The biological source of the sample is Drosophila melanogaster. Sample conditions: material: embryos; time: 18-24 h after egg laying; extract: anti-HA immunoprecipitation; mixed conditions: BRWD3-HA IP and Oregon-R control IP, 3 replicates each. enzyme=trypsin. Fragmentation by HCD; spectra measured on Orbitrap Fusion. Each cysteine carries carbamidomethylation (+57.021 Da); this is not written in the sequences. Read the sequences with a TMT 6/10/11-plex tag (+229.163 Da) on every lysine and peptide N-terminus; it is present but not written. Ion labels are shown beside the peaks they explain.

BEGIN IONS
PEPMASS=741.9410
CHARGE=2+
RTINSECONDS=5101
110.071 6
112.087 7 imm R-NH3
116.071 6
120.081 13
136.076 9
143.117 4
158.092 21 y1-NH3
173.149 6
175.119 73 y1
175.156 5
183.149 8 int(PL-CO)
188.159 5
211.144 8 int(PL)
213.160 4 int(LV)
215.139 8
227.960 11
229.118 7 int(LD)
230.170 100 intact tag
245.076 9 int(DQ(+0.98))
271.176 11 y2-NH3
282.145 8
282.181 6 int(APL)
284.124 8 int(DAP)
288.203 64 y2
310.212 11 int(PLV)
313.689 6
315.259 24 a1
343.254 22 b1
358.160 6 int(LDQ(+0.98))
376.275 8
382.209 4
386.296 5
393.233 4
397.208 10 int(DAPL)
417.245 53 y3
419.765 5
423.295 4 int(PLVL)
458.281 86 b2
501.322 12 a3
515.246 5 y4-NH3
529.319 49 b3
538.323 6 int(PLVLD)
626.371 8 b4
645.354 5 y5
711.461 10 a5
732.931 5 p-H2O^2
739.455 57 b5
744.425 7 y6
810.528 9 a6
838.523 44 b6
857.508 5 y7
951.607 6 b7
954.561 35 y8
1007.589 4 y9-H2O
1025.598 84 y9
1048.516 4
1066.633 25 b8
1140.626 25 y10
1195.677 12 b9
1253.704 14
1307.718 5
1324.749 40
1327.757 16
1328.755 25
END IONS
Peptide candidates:
1. IDAPLVLDQ(+0.98)LR (confidence 99%)
PTMs: deamidation on Q9; Molecular formula: C64[13C]4H116N15[15N]O20; Calculated monoisotopic mass: 1481.8656 Da; Precursor mass error: +1.2 ppm; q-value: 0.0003; Precursor neutral mass: 1481.867 Da; Order not fixed by the main ion series: none